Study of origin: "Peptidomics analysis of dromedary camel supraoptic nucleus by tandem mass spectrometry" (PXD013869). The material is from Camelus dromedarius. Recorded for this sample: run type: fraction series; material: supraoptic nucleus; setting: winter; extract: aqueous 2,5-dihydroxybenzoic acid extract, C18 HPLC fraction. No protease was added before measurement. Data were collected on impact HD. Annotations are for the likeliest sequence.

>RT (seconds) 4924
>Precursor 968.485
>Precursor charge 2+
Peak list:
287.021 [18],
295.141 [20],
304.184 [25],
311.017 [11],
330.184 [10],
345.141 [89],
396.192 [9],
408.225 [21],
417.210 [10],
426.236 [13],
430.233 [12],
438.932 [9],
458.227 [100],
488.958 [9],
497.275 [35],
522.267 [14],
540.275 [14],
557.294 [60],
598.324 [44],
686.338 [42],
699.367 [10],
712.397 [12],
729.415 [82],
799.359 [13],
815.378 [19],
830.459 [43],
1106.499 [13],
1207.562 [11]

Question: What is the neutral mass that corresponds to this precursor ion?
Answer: 1934.955 Da; that is (m/z − 1.00728) times 2.

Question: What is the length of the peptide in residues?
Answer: It contains 17 residues.

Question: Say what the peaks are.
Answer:
- 304.184: y3
- 729.415: y7
- 830.459: y8
- 345.141: b3
- 458.227: b4
- 557.294: b5
- 686.338: b6
- 815.378: b7
- 1106.499: b9
- 1207.562: b10
- 712.397: y7-NH3
- 540.275: b5-NH3
- 430.233: a4
- 426.236: internal-PQSL
- 497.275: internal-PQSLA
- 598.324: internal-PQSLAT

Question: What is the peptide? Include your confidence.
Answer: TNEIVEEQYTPQSLATL
Match confidence: 0.99

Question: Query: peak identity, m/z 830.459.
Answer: You are looking at y8 at m/z 830.459, which corresponds to the last 8 residues (TPQSLATL), charge 1+.

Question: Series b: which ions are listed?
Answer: b3, b4, b5, b6, b7, b9 and b10.

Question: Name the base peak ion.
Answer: The m/z 458.227 peak is b4, meaning the first 4 residues (TNEI), charge 1+.